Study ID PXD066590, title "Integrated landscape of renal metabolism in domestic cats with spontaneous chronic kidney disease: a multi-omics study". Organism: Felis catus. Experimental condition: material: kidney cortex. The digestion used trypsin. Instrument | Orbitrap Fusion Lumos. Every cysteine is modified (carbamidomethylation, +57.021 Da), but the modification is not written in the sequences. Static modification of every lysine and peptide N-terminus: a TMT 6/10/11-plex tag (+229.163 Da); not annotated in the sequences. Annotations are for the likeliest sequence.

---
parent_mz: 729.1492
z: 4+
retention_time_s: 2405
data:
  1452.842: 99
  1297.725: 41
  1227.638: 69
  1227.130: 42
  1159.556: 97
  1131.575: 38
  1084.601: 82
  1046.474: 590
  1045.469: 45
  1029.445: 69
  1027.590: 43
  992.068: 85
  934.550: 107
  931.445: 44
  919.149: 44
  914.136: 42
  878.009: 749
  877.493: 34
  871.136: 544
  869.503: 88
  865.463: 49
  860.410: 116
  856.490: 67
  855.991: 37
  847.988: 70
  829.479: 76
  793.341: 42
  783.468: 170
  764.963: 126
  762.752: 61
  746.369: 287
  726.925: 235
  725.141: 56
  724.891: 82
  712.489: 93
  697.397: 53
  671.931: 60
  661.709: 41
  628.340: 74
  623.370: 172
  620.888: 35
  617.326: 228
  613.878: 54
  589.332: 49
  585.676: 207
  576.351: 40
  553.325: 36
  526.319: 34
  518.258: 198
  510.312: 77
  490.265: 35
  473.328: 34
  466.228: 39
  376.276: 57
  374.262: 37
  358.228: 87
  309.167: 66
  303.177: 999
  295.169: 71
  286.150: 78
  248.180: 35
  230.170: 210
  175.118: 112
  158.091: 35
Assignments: 175.118: y1, 303.177: y2, 628.340: y5, 671.931: y7^2, 764.963: y9^2, 510.312: y9^3, 829.479: y10^2, 553.325: y10^3, 878.009: y11^2, 585.676: y11^3, 934.550: y12^2, 623.370: y12^3, 992.068: y13^2, 661.709: y13^3, 1027.590: y14^2, 1084.601: y15^2, 358.228: b1, 518.258: b2, 617.326: b3, 746.369: b4, 860.410: b5, 931.445: b6, 1046.474: b7, 1159.556: b8, 762.752: b14^3, 871.136: b17^3, 158.091: y1-NH3, 286.150: y2-NH3, 869.503: y11-NH3^2, 1029.445: b7-NH3, 490.265: a2, 589.332: a3, 724.891: prec-NH3^4, 230.170: tag ion, 725.141: prec-NH3^4 13C
Putative peptide: QCVENADLPEGEKKPIDQR
Probability: 99%
Close rivals: none
Modifications: only the fixed ones; Formula: C116[13C]12H212N31[15N]3O40S; Backbone bonds with an ion: 14 of 18; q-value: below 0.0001; From protein: 26S proteasome non-ATPase regulatory subunit 1 (PSMD1, A0ABI7YI52); Location: 111-129; Organism: Felis catus; Order not fixed by the main ion series: G11-E12, P15-D17